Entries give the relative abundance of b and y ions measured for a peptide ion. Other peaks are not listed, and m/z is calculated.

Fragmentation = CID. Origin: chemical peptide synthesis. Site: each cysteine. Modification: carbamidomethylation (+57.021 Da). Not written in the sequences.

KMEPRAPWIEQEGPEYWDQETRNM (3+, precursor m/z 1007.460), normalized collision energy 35
389.185=0.09 b3
405.718=0.02 b7++
420.202=0.02 y3
498.758=0.03 b8++
521.250=0.17 y4
540.232=0.03 y8++
555.300=0.11 b9++
619.821=0.09 b10++
642.339=0.05 b5
650.293=0.12 y5
683.850=0.06 b11++
686.285=0.05 y10++
713.376=0.14 b6
734.812=0.14 y11++
748.372=0.36 b12++
763.322=1.00 y12++
776.882=0.31 b13++
778.351=0.36 y6
810.429=0.03 b7
825.409=0.09 b14++
827.844=0.06 y13++
889.930=0.22 b15++
891.873=0.92 y14++
893.378=0.47 y7
956.394=0.06 y15++
971.462=0.73 b16++
996.508=0.08 b8
1064.501=0.27 b17++
1079.458=0.56 y8
1105.976=0.03 y17++
1109.592=0.17 b9
1122.015=0.17 b18++
1154.502=0.11 y18++
1186.044=0.06 b19++
1190.021=0.03 y19++
1238.635=0.19 b10
1242.521=0.36 y9
1250.566=0.28 b20++
1268.072=0.03 y20++
1301.089=0.05 b21++
1316.598=0.78 y21++
1366.694=0.09 b11
1371.563=0.12 y10
1379.140=0.11 b22++
1381.119=0.22 y22++
1436.161=0.03 b23++
1446.639=0.20 y23++
1468.616=0.25 y11
1495.736=0.22 b12
1525.638=0.39 y12
1552.758=0.09 b13
1654.680=0.06 y13
1782.739=0.05 y14
1911.781=0.03 y15

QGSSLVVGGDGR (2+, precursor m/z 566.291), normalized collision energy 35
232.140=0.22 y2
404.189=0.19 y4
461.210=1.00 y5
473.235=0.19 b5
502.262=0.07 y11++
560.279=0.85 y6
572.304=0.04 b6
659.347=0.52 y7
671.372=0.15 b7
728.394=0.07 b8
772.431=0.07 y8
859.463=0.11 y9
900.442=0.11 b10
946.495=0.07 y10

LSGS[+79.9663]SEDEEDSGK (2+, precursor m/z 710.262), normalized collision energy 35
201.123=0.02 b2
204.134=0.09 y2
258.145=0.05 b3
291.166=0.58 y3
332.643=0.03 y6++
390.156=0.05 y7++
406.193=0.51 y4
425.143=0.07 b4
498.194=0.15 y9++
512.175=0.03 b5
535.236=0.53 y5
581.693=0.08 y10++
610.204=0.23 y11++
641.218=0.47 b6
653.720=0.77 y12++
664.278=0.83 y6
756.245=0.31 b7
779.305=1.00 y7
885.287=0.08 b8
908.348=0.55 y8
995.380=0.48 y9
1014.330=0.13 b9
1129.357=0.36 b10
1162.378=0.14 y10
1216.389=0.05 b11
1219.400=0.40 y11
1273.410=0.09 b12
1306.432=0.12 y12